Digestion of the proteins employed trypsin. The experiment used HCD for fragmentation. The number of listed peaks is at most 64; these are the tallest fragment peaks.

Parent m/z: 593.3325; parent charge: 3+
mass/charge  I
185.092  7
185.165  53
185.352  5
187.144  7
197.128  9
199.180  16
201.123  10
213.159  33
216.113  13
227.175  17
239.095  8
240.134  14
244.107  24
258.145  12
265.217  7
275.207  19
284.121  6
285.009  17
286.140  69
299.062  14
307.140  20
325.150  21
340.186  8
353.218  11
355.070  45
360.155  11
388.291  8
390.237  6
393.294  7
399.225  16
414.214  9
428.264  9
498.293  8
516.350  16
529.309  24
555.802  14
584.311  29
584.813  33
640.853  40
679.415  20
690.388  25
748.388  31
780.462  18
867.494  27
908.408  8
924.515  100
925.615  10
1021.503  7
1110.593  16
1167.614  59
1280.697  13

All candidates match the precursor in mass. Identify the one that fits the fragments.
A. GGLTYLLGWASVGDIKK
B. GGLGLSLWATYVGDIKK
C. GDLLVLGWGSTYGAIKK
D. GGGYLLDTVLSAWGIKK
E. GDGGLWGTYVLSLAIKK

Answer: C (GDLLVLGWGSTYGAIKK). The counts of b and y ions that match are 2 for A, 2 for B, 17 for C, 2 for D and 2 for E.

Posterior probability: 99%
Fragment matches: [(185.165, "int(LV-CO)"), (199.180, "int(LL-CO)"), (213.159, "int(LV)"), (216.113, "int(GW-CO)"), (227.175, "int(LL)"), (244.107, "int(GW)"), (258.145, "a3"), (275.207, "y2"), (286.140, "b3"), (388.291, "y3"), (399.225, "b4"), (414.214, "int(LGWG)"), (498.293, "b5"), (516.350, "y5"), (555.802, "y10²⁺"), (584.311, "y11²⁺"), (584.813, "y11²⁺ M+1"), (640.853, "y12²⁺"), (679.415, "y6"), (690.388, "y13²⁺"), (780.462, "y7"), (867.494, "y8"), (924.515, "y9"), (1110.593, "y10"), (1167.614, "y11"), (1280.697, "y12")]